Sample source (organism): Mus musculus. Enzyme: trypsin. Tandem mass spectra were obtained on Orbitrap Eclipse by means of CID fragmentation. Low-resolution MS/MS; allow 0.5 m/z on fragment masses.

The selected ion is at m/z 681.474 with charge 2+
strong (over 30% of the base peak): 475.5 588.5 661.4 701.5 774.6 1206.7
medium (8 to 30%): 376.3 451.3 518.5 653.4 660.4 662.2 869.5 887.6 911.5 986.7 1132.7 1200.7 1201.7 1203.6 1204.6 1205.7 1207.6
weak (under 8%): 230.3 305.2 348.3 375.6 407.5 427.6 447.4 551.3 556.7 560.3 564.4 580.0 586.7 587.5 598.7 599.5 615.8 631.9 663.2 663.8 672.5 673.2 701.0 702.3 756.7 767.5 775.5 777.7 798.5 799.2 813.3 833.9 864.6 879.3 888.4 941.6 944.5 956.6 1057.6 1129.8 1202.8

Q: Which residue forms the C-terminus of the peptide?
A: Lysine, written K.

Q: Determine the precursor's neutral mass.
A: Result 1360.933 Da; calc: (m/z − 1.00728) × 2.

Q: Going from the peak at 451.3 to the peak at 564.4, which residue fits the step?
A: The gap equals 113.1 and corresponds to leucine or isoleucine (L/I), which has a residue mass of 113.1.

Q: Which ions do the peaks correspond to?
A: y1 +K[+304.2071] at 451.3, y2 +I at 564.4, y3 +P at 661.4, y4 +L at 774.6, y5 +I at 887.6, y6 +V at 986.7, b1 +[+304.2071]-A at 376.3, b2 +V at 475.5, b3 +I at 588.5, b4 +L at 701.5, b5 +P at 798.5, b6 +I at 911.5, a1 at 348.3, a2 at 447.4, a3 at 560.3, precursor-18^2 at 672.5, b4 13C at 702.3, y4 13C at 775.5, y5 13C at 888.4

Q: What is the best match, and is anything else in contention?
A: [+304.2071]-AVILPIK[+304.2071]
Confidence in the match: secure

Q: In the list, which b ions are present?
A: b1, b2, b3, b4, b5 and b6.

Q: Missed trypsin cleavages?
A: None.

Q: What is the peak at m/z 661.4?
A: m/z 661.4, ion y3, the last 3 residues (PIK), charge 1+.